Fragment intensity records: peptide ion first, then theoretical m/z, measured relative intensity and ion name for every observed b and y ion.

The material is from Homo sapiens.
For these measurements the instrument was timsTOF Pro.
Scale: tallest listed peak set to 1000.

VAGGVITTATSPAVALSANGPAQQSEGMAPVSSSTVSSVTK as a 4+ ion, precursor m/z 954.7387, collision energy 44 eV
* 384.224	716 "b5"
* 721.409	636 "y7"
* 770.441	432 "b9"
* 871.488	795 "b10"
* 955.462	1000 "y19++"
* 982.505	750 "y10"
* 1126.610	250 "b13"

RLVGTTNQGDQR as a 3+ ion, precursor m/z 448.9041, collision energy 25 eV
* 270.192	424 "b2"
* 303.178	228 "y2"
* 369.261	411 "b3"
* 409.691	451 "y7++"
* 418.204	415 "y3"
* 426.282	192 "b4"
* 475.226	696 "y4"
* 527.330	1000 "b5"
* 603.284	402 "y5"
* 628.378	250 "b6"
* 717.327	290 "y6"
* 742.421	303 "b7"

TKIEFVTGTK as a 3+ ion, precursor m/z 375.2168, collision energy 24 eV
* 305.182	750 "y3"
* 343.234	750 "b3"
* 406.230	1000 "y4"
* 505.298	610 "y5"
* 619.345	710 "b5"

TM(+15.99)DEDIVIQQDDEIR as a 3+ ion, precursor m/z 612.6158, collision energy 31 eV
* 249.090	467 "b2"
* 288.203	770 "y2"
* 364.117	1000 "b3"
* 388.183	947 "y6++"
* 417.246	408 "y3"
* 452.212	638 "y7++"
* 493.160	750 "b4"
* 508.754	493 "y8++"
* 532.273	631 "y4"
* 608.187	559 "b5"
* 647.299	730 "y5"
* 721.271	651 "b6"
* 775.358	434 "y6"
* 794.378	355 "y13++"
* 820.339	349 "b7"
* 903.417	243 "y7"
* 1016.501	704 "y8"

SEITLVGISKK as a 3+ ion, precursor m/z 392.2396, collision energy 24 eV
* 330.166	565 "b3"
* 362.240	672 "y3"
* 431.214	580 "b4"
* 475.324	611 "y4"
* 532.345	1000 "y5"
* 631.414	710 "y6"
* 744.498	344 "y7"
* 845.545	573 "y8"

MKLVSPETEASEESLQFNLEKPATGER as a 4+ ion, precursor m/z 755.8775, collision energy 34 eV
* 260.143	222 "b2"
* 328.694	488 "b6++"
* 361.183	195 "y3"
* 373.227	433 "b3"
* 393.215	331 "b7++"
* 443.739	420 "b8++"
* 462.231	205 "y4"
* 472.295	403 "b4"
* 508.260	444 "b9++"
* 533.268	208 "y5"
* 543.779	345 "b10++"
* 557.796	304 "y10++"
* 559.327	273 "b5"
* 587.295	222 "b11++"
* 630.321	1000 "y6"
* 631.330	369 "y11++"
* 651.816	259 "b12++"
* 656.380	239 "b6"
* 695.360	263 "y12++"
* 716.337	324 "b13++"
* 751.902	218 "y13++"
* 758.416	546 "y7"
* 759.853	321 "b14++"
* 785.423	218 "b7"
* 795.418	273 "y14++"
* 816.395	549 "b15++"
* 859.939	515 "y15++"
* 886.470	116 "b8"
* 887.458	126 "y8"
* 924.460	423 "y16++"
* 967.976	358 "y17++"
* 1000.542	96 "y9"
* 1003.495	341 "y18++"
* 1015.513	287 "b9"
* 1068.016	362 "y19++"
* 1086.550	198 "b10"
* 1114.585	389 "y10"
* 1118.540	481 "y20++"
* 1173.582	167 "b11"
* 1231.588	191 "y22++"
* 1261.654	171 "y11"
* 1324.638	143 "y24++"
* 1431.667	89 "b13"

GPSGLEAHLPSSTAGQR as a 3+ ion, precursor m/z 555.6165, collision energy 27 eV
* 299.135	293 "b4"
* 360.199	209 "y3"
* 375.182	479 "b8++"
* 402.204	369 "y8++"
* 412.219	392 "b5"
* 431.236	251 "y4"
* 458.746	407 "y9++"
* 480.251	145 "b10++"
* 527.275	270 "y10++"
* 562.794	194 "y11++"
* 567.283	399 "b12++"
* 612.299	278 "b7"
* 619.316	293 "y6"
* 627.315	335 "y12++"
* 706.348	270 "y7"
* 712.368	415 "y14++"
* 749.358	369 "b8"
* 755.884	403 "y15++"
* 803.401	1000 "y8"
* 804.410	87 "y16++"
* 862.442	236 "b9"
* 916.485	190 "y9"

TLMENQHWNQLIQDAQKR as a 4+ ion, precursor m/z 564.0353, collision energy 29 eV
* 502.310	808 "y4"
* 617.337	1000 "y5"
* 745.395	1000 "y6"
* 832.934	758 "y13++"
* 858.479	737 "y7"

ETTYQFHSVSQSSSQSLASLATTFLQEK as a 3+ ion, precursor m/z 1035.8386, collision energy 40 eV
* 276.155	579 "y2"
* 404.214	542 "y3"
* 517.298	366 "y4"
* 604.830	610 "y11++"
* 623.267	518 "b5"
* 664.366	348 "y5"
* 765.414	1000 "y6"
* 770.336	415 "b6"
* 812.433	256 "y15++"
* 849.374	518 "b15++"
* 866.462	421 "y7"
* 892.890	415 "b16++"
* 937.499	616 "y8"
* 949.432	524 "b17++"
* 984.950	171 "b18++"
* 1028.466	360 "b19++"
* 1050.583	317 "y9"
* 1056.545	250 "y20++"
* 1120.527	171 "b21++"
* 1137.615	244 "y10"
* 1208.652	354 "y11"
* 1308.585	415 "b11"
* 1395.618	110 "b12"
* 1415.680	195 "b26++"
* 1536.827	189 "y14"

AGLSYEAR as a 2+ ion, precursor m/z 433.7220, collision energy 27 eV
* 246.156	181 "y2"
* 375.199	249 "y3"
* 538.262	270 "y4"
* 625.294	1000 "y5"
* 738.378	231 "y6"
* 795.400	229 "y7"